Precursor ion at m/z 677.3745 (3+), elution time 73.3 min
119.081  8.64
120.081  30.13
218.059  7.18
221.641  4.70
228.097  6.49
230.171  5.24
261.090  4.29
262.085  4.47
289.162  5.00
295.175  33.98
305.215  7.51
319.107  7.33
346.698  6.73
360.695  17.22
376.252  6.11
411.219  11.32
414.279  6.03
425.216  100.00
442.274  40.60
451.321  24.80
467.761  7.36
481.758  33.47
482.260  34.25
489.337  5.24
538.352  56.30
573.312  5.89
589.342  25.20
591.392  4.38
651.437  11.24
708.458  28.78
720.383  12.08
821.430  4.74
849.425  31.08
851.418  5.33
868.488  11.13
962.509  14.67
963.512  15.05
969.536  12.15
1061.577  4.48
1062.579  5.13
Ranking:
1) (+304.21)-HFMELVTC(+57.02)GLSK(+304.21), probability 99%
Molecular formula: C78[13C]14H150N18[15N]4O24S2
Explained intensity: 88%
Bond coverage: 11 of 11
Organism: Homo sapiens
Residues the ladder does not order: none
Labelled peaks:
ion	m/z
imm(F)	120.081
internal C(+57.02)G	218.059
b1++	221.641
internal ME	261.090
internal TC(+57.02)	262.085
b2++	295.175
intact tag	305.215
internal TC(+57.02)G	319.107
b3++	360.695
a1	414.279
b4++	425.216
b1	442.274
y1	451.321
b5++	481.758
b5++ isotope	482.260
y2	538.352
b2	589.342
y3	651.437
y4	708.458
b3	720.383
a4	821.430
b4	849.425
y5	868.488
b5	962.509
b5 isotope	963.512
y6	969.536
b6	1061.577
b6 isotope	1062.579

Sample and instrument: Derived from Homo sapiens. Sample conditions: material: cells. Digestion protease: trypsin. The technique used to fragment the peptides was HCD.